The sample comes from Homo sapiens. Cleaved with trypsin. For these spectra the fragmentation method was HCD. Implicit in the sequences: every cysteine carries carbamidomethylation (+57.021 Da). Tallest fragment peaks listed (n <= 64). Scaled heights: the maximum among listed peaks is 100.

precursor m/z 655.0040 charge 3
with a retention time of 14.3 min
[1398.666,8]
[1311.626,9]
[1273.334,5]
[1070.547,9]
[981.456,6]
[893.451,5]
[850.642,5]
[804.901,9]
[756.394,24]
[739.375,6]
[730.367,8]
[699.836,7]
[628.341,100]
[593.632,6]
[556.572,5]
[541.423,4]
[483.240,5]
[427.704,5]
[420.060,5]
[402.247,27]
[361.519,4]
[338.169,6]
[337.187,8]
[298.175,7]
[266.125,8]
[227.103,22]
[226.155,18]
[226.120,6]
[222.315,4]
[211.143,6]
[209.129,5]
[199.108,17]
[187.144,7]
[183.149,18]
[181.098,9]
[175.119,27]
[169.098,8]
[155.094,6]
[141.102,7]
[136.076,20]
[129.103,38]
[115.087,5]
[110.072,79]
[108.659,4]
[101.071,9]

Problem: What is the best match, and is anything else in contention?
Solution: KPEPLSPASYHQPEGVAR
Confidence in the match: 99%

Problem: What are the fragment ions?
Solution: imm(Q) = 101.071, imm(H) = 110.072, imm(Y) = 136.076, b3-H2O++ = 169.098, y1 = 175.119, internal PL-CO = 183.149, internal PE-CO = 199.108, b2-NH3 = 209.129, internal PL = 211.143, b2 = 226.155, internal PE = 227.103, internal HQ = 266.125, internal PLS = 298.175, b3-H2O = 337.187, b3-NH3 = 338.169, y4 = 402.247, y6 = 628.341, y13++ = 699.836, y7-NH3 = 739.375, y7 = 756.394, y15++ = 804.901, y8 = 893.451, b10 = 1070.547, y12 = 1311.626, y13 = 1398.666

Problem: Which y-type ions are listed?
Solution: y1, y4, y6, y7, y8, y12, y13 and y15.

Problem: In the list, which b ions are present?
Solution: b2 and b10.

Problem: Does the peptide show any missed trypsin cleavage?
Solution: Count: 0.